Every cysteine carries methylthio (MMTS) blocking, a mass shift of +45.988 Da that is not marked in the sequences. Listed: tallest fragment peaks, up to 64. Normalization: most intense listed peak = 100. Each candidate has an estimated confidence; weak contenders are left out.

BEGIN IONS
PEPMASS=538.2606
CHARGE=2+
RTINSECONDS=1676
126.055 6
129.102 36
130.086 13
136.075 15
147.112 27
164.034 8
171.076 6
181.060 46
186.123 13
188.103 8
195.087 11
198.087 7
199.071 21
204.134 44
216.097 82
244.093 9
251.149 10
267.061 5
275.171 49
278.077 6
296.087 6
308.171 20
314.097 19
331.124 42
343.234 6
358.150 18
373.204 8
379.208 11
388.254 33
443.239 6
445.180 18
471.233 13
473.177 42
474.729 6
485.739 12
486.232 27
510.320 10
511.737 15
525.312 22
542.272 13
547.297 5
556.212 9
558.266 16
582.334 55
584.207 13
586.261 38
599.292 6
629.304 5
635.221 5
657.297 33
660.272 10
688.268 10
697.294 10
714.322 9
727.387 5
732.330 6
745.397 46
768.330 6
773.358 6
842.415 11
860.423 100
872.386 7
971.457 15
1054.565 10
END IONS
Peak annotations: {"y_1-H2O": 129.102, "y_1-NH3": 130.086, "Imm-Y": 136.075, "y_1": 147.112, "y_2-H2O": 186.123, "a_2": 188.103, "internal GH": 195.087, "b_2-H2O": 198.087, "b_2-NH3": 199.071, "y_2": 204.134, "b_2": 216.097, "internal QD": 244.093, "internal HL": 251.149, "y_3": 275.171, "internal GHL": 308.171, "b_3-NH3": 314.097, "b_3": 331.124, "internal YGH": 358.150, "y_7++": 373.204, "internal GHLA": 379.208, "y_4": 388.254, "internal YGHL": 471.233, "internal DYGH": 473.177, "y_9-H2O++": 485.739, "y_9-NH3++": 486.232, "y_5": 525.312, "y_6": 582.334, "a_6": 660.272, "b_6": 688.268, "y_7": 745.397, "y_8-H2O": 842.415, "y_8": 860.423, "b_8": 872.386, "y_9-NH3": 971.457}
Best match: SQDYGHLAGK
ID confidence: 99%
Other candidates: none in contention
Modified residues: none; Calculated mass: 1074.5094 Da; Mass error: -2.6 ppm; Bonds covered: 8 of 9; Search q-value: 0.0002; Measured neutral mass: 1074.507 Da; Specificity: one end was not made by the enzyme; Residues the ladder does not order: S1-Q2

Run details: Sample species: Marchantia polymorpha. Enzyme used for proteolysis: trypsin. Acquisition details: instrument Orbitrap Exploris 480, fragmentation HCD.